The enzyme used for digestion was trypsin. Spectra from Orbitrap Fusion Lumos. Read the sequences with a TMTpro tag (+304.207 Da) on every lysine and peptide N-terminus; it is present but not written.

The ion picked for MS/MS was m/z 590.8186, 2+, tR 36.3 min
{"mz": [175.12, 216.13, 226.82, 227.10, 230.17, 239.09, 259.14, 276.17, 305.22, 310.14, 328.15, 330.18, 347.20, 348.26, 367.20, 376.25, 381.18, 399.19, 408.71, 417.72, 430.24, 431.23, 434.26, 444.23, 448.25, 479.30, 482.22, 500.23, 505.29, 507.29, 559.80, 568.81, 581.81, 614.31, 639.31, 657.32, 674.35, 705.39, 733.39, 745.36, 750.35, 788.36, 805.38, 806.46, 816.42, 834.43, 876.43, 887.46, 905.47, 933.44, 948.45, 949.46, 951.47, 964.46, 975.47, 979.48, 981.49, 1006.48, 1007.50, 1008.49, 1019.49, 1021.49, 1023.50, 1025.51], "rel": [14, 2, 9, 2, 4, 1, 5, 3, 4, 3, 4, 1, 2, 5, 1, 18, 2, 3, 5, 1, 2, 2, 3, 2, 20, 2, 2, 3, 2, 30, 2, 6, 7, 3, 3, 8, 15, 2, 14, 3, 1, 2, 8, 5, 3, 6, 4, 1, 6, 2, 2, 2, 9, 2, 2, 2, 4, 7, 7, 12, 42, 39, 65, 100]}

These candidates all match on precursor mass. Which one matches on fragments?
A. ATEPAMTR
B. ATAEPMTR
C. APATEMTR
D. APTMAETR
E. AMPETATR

E, i.e. AMPETATR. Looking at matched b and y ions, we get 5 for A, 5 for B, 5 for C, 6 for D and 11 for E.

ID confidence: 99%
Peak assignments:
175.12,y1
259.14,y2-NH3
276.17,y2
305.22,whole tag
310.14,internal-PET-H2O
328.15,internal-PET
330.18,y3-NH3
347.20,y3
348.26,a1
376.25,b1
399.19,internal-PETA
430.24,y4-H2O
431.23,y4-NH3
448.25,y4
479.30,a2
500.23,internal-PETAT
507.29,b2
581.81,p-H2O++
657.32,y6-NH3
674.35,y6
705.39,a4
733.39,b4
788.36,y7-NH3
805.38,y7
816.42,b5-H2O
834.43,b5
887.46,b6-H2O
905.47,b6